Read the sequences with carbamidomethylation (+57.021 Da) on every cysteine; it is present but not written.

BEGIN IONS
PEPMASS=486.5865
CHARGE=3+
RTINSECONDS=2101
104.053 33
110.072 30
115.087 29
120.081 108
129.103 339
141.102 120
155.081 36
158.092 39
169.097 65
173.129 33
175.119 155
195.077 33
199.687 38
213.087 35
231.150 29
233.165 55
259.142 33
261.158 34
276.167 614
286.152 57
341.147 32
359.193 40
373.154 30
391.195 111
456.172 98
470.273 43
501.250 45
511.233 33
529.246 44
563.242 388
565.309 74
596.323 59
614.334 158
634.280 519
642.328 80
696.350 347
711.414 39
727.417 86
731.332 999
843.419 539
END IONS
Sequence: IKGPMSLPAGDDTR
Certainty: 0.98
Close rivals: none found
PTMs: none
Chemical formula: C61H104N18O21S
Calculated monoisotopic mass: 1456.7344 Da
Error: +2.2 ppm
Share of listed intensity explained: 63%
Source protein: N-acetyltransferase domain-containing protein (FUT82_12740, A0A0B7GXI5)
Precursor neutral mass: 1456.738 Da
Order not fixed by the main ion series: I1-S6, G10-D11
Peaks accounted for:
ion	m/z
imm. M	104.053
b(3)-18^2	141.102
int. GP	155.081
y(1)-17	158.092
int. PA	169.097
y(1)	175.119
y(2)-17	259.142
y(2)	276.167
int. PAGD	341.147
int. GPMS	373.154
y(3)	391.195
int. PAGDD	456.172
y(5)	563.242
b(6)-18	596.323
b(6)	614.334
y(6)	634.280
b(7)	727.417
y(7)	731.332

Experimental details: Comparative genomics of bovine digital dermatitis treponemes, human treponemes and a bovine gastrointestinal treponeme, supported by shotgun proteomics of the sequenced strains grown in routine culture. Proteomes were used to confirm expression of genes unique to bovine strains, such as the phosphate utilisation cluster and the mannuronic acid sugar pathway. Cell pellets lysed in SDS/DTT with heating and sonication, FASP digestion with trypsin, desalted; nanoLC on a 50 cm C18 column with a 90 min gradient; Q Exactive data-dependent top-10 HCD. Sample details: organism: Treponema phagedenis; material: cell pellet. Peptides were produced with trypsin as the protease. MS used: Q Exactive.